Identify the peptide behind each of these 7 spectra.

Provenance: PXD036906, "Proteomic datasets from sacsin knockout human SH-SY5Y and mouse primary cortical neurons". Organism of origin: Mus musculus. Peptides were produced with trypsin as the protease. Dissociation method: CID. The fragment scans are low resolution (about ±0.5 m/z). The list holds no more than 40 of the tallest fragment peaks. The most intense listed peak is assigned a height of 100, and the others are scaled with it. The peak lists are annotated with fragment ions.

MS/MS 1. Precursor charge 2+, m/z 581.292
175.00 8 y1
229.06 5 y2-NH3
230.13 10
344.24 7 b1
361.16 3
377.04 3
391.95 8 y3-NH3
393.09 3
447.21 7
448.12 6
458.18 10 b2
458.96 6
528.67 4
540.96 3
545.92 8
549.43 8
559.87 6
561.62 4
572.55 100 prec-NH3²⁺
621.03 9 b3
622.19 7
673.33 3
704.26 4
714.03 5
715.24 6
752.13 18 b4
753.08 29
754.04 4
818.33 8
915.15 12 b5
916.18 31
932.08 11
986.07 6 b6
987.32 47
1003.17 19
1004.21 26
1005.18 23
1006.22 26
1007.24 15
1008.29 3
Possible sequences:
#1 [+229.1629]-NNYMYAR as its M+1 isotope, 0.98
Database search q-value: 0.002
Measured neutral mass: 1160.569 Da (M+1 peak)

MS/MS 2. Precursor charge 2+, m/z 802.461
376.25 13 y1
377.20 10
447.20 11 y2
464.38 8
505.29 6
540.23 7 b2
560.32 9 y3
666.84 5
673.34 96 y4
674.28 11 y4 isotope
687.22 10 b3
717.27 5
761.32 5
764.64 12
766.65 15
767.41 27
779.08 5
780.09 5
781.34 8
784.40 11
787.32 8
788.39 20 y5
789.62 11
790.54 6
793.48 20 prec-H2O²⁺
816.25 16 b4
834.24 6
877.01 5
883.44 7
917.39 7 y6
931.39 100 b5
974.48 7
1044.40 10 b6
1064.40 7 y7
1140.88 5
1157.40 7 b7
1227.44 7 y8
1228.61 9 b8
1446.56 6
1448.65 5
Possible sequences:
#1 [+229.1629]-FYFEN[+0.9840]LLAK[+229.1629], 0.99
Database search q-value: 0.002
Measured neutral mass: 1602.907 Da

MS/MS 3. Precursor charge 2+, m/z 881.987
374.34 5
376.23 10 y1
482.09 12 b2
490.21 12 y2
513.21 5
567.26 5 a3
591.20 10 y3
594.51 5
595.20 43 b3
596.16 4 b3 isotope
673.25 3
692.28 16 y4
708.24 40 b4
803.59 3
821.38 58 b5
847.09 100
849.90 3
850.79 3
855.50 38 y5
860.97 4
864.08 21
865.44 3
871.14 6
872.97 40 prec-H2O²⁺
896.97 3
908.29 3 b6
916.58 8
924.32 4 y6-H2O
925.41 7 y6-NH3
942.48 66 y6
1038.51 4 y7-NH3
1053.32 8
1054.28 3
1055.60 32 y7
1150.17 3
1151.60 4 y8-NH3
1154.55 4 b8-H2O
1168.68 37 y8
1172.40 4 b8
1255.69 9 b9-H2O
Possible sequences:
#1 [+229.1629]-TC[+47.9847]LLISYTTNK[+229.1629], 0.85
#2 anything else, 0.15
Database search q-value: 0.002
Measured neutral mass: 1761.959 Da

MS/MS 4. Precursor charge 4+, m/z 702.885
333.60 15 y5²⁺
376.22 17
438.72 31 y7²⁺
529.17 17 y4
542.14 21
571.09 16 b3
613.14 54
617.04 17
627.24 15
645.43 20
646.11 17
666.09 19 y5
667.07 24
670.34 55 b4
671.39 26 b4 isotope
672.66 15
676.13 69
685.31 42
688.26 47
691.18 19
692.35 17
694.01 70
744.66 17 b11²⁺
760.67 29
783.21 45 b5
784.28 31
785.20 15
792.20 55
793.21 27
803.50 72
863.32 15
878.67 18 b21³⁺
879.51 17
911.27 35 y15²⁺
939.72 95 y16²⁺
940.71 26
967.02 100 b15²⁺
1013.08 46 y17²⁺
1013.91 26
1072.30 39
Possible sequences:
#1 [+229.1629]-DLLVLFGGWTRPSPYPLHQPER as its M+1 isotope, 0.99
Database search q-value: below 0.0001
Measured neutral mass: 2807.511 Da (M+1 peak)

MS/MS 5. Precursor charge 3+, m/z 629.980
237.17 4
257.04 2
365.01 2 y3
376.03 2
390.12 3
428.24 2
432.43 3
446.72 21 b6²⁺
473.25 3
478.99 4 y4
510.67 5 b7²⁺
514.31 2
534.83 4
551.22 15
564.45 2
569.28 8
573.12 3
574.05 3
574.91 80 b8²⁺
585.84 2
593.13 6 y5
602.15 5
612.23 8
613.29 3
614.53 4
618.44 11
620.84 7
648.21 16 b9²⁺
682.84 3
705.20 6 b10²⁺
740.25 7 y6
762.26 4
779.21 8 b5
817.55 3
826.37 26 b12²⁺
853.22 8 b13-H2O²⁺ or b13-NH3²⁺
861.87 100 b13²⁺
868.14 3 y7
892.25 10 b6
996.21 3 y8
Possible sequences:
#1 [+229.1629]-MAAEFIQQFNNQAF, 0.90
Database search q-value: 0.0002
Measured neutral mass: 1886.918 Da

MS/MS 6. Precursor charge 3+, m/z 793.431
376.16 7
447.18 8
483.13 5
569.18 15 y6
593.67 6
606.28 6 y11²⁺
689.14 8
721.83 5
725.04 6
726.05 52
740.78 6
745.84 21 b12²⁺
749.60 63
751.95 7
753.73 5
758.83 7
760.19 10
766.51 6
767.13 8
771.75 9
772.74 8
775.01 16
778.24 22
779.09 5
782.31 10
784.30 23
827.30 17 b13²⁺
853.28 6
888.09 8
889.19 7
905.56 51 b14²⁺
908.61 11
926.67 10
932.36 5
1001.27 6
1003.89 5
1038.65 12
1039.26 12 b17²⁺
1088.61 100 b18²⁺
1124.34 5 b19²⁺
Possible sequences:
#1 [+229.1629]-EATESFASDPILYRPVAVAL, 0.90
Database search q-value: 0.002
Measured neutral mass: 2377.271 Da

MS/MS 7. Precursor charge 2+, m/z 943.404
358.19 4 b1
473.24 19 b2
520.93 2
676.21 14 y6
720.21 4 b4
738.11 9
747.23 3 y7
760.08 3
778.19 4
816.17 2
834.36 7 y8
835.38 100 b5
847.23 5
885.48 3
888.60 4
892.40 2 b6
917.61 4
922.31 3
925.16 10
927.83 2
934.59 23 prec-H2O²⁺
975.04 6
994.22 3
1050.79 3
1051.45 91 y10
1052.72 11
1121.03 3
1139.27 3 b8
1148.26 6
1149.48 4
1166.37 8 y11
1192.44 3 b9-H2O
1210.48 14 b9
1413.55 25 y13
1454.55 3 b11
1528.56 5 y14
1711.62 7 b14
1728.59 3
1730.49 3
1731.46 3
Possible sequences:
#1 [+229.1629]-QDC[+57.0215]SN[+0.9840]GC[+57.0215]SAPFAGER, 0.99
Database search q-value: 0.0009
Measured neutral mass: 1884.793 Da